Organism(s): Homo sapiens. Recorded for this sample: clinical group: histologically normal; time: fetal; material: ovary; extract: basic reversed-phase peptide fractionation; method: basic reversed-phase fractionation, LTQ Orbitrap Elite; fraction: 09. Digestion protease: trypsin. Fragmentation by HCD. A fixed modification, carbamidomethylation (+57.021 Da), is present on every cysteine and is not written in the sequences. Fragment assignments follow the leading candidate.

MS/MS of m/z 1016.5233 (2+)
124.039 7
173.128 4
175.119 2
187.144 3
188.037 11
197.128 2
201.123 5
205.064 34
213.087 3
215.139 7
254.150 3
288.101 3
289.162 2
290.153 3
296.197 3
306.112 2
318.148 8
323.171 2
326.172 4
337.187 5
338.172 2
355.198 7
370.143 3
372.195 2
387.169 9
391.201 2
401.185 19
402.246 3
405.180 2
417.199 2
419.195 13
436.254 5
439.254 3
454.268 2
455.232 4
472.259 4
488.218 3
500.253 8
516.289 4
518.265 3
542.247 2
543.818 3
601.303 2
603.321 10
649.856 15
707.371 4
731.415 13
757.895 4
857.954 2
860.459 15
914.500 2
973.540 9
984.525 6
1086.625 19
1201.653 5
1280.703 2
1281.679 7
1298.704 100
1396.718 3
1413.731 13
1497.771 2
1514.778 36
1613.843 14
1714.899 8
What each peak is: int TV-CO = 173.13, y1 = 175.12, int IT-CO = 187.14, int IT-H2O = 197.13, int TV = 201.12, b2 = 205.06, int DP = 213.09, int IT = 215.14, b3-CH4SO = 254.15, y2 = 289.16, a3 = 290.15, b3 = 318.15, int PDL = 326.17, b4-CH4SO = 355.20, a4 = 391.20, b4-H2O = 401.19, y3 = 402.25, int TVTD = 417.20, b4 = 419.20, int PDLI = 439.25, b5-CH4SO = 454.27, b5-H2O = 500.25, y4 = 516.29, b5 = 518.27, y9++ = 543.82, b6-H2O = 601.30, y5 = 603.32, y11++ = 649.86, y12++ = 707.37, y6 = 731.42, y13++ = 757.90, y15++ = 857.95, y7 = 860.46, y16++ = 914.50, y8 = 973.54, prec-CH4SO++ = 984.53, y9 = 1086.63, y10 = 1201.65, y11-H2O = 1280.70, y11-NH3 = 1281.68, y11 = 1298.70, y12-NH3 = 1396.72, y12 = 1413.73, y13 = 1514.78, y14 = 1613.84, y15 = 1714.90
Sequence: GM[+15.9949]ITVTDPDLIEKSNLNR
Certainty: almost certain
Calculated mass: 2031.0307 Da; Precursor error: +0.7 ppm; Share of listed intensity explained: 86%; Cleavages seen: 16 of 17; Neutral mass: 2031.032 Da